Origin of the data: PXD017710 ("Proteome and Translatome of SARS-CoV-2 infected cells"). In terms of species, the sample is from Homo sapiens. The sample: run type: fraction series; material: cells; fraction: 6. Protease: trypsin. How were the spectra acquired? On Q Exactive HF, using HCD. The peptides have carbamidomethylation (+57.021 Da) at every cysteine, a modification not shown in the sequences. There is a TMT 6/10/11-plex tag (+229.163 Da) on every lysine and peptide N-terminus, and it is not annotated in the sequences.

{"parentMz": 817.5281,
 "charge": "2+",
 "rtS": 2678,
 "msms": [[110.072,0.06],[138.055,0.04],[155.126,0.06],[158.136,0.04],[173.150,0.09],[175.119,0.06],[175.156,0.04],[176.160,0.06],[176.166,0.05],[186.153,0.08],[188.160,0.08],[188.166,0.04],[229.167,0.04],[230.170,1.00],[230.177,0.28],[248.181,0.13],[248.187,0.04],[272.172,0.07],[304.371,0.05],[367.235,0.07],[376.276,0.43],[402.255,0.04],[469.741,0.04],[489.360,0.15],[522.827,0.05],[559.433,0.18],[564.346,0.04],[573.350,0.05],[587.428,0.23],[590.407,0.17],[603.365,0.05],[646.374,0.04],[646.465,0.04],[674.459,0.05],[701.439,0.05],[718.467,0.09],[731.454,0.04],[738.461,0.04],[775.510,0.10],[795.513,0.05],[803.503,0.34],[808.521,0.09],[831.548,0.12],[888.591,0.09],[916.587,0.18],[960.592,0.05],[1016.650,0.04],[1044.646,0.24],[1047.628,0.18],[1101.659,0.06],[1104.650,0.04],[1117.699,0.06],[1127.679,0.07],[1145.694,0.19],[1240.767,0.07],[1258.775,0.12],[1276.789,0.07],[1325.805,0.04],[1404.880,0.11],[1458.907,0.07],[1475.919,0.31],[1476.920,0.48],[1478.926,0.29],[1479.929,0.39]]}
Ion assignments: 230.170 cleaved tag, 376.276 y1+, 803.503 b3+, 1044.646 b5+, 587.428 b1+, 1145.694 b6+, 916.587 b4+, 559.433 a1+, 1047.628 y7+, 590.407 y3+, 489.360 y2+, 831.548 y5+, 1258.775 b7+, 775.510 a3+, 718.467 y4+, 888.591 a4+, 808.521 prec-H2O++, 1127.679 b6-H2O+, 1240.767 b7-H2O+, 1117.699 a6+, 573.350 b6++, 522.827 b5++, 701.439 y4-NH3+, 960.592 y6+, 674.459 b2+, 1016.650 a5+, 564.346 b6-H2O++, 646.465 a2+
Leading candidate: KSEIQTLK
Confidence in the match: 0.99
PTMs: only the fixed ones; Elemental formula: C65[13C]12H135N14[15N]3O20; Monoisotopic mass: 1633.0383 Da; Mass error: +2.1 ppm; Explained intensity: 56%; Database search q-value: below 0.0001; Protein match: E3 ubiquitin/ISG15 ligase TRIM25 (TRIM25, Q14258); Species: Homo sapiens; Residues whose order the peaks leave open: none